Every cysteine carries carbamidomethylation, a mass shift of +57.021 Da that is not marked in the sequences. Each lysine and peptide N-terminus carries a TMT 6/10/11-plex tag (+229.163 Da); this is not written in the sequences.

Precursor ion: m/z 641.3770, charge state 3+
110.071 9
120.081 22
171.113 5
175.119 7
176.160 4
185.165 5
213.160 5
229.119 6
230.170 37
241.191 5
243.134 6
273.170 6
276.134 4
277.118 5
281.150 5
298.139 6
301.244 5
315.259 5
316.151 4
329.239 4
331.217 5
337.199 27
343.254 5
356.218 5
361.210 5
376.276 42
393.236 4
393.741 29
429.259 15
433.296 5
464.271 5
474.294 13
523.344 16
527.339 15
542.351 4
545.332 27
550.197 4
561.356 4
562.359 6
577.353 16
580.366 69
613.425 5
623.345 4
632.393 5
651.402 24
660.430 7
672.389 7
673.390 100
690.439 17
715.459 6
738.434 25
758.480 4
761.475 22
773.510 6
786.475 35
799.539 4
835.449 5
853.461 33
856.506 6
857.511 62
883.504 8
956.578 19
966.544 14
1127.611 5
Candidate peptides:
  MLAQLAVLDSAGFK 99%
Formula: C82[13C]8H150N18[15N]2O23S
Monoisotopic mass: 1921.1113 Da
Bonds covered: 13 of 13
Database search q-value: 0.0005
Residues the ladder does not order: none
Fragment assignments:
376.276,y1
523.344,y2
580.366,y3
651.402,y4
738.434,y5
853.461,y6
966.544,y7
361.210,b1
474.294,b2
545.332,b3
673.390,b4
786.475,b5
857.511,b6
956.578,b7
562.359,y3-H2O
835.449,y6-H2O
758.480,a5
171.113,internal AV
185.165,internal VL-CO
213.160,internal VL
229.119,internal LD
276.134,internal AGF
298.139,internal LDS-H2O
316.151,internal LDS
120.081,immonium F
230.170,whole tag

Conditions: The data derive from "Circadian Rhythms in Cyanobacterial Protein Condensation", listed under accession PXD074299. The specimen is from Synechococcus elongatus PCC 7942 = FACHB-805. Digested with trypsin. Measured on Orbitrap Fusion Lumos (HCD).